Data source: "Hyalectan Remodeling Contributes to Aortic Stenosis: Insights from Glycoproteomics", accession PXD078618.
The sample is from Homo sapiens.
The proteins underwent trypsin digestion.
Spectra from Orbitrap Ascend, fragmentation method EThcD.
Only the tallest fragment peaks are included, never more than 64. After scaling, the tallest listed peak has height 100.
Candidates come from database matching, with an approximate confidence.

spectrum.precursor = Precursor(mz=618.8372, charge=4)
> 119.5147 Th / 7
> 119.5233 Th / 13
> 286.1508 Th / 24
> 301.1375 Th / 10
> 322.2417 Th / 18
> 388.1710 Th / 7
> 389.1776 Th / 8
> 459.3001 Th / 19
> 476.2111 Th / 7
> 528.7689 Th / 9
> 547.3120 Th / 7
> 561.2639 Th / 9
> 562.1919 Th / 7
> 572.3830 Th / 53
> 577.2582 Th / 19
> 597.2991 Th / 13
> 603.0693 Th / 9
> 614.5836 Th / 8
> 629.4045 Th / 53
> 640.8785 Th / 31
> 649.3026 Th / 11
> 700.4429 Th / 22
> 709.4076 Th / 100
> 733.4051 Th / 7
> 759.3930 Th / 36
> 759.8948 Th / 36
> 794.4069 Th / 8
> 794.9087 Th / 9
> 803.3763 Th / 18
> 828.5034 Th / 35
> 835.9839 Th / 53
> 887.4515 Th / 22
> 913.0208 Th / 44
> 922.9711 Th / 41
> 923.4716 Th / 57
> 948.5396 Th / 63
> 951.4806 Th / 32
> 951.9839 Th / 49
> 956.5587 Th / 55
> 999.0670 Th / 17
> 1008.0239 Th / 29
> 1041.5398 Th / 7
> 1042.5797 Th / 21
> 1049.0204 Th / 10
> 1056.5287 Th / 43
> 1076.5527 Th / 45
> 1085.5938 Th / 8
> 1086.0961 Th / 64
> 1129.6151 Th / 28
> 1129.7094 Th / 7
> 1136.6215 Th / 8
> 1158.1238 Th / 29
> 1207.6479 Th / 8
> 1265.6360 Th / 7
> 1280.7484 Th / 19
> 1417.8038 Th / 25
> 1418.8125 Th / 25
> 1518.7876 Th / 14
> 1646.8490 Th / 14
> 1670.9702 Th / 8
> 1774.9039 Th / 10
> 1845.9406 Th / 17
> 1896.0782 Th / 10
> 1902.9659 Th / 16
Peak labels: 649.3026 -> z7; 803.3763 -> z9; 1056.5287 -> z11; 528.7689 -> z11²⁺; 597.2991 -> z12²⁺; 759.3930 -> z15²⁺; 887.4515 -> z17²⁺; 922.9711 -> z18²⁺; 951.4806 -> z19²⁺; 1008.0239 -> z20²⁺; 459.3001 -> c1; 572.3830 -> c2; 629.4045 -> c3; 700.4429 -> c4; 828.5034 -> c5; 956.5587 -> c6; 1280.7484 -> c9; 640.8785 -> c9²⁺; 1417.8038 -> c10; 709.4076 -> c10²⁺; 1670.9702 -> c12; 835.9839 -> c12²⁺; 913.0208 -> c14²⁺; 1896.0782 -> c15; 948.5396 -> c15²⁺; 999.0670 -> c16²⁺; 1042.5797 -> c17²⁺; 1086.0961 -> c18²⁺; 1129.6151 -> c19²⁺; 1158.1238 -> c20²⁺; 389.1776 -> y4-NH3; 476.2111 -> y5-NH3; 577.2582 -> y6-NH3; 1265.6360 -> z13+H; 1518.7876 -> z15+H; 1646.8490 -> z16+H; 1774.9039 -> z17+H; 1845.9406 -> z18+H; 1902.9659 -> z19+H; 614.5836 -> precursor-NH3⁴⁺; 759.8948 -> z15²⁺ iso1; 923.4716 -> z18²⁺ iso1; 951.9839 -> z19²⁺ iso1; 1418.8125 -> c10 iso1
Assignment: [TMTpro]-HLGAQQRPAHRPGPATSSSGR [confident]
Theoretical neutral mass: 2471.3179 Da; Share of listed intensity explained: 85%; Bonds covered: 16 of 20; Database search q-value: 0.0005; Protein match: Vinexin (SORBS3, O60504); Position in protein: 176-196; Species: Homo sapiens; Observed mass: 2471.320 Da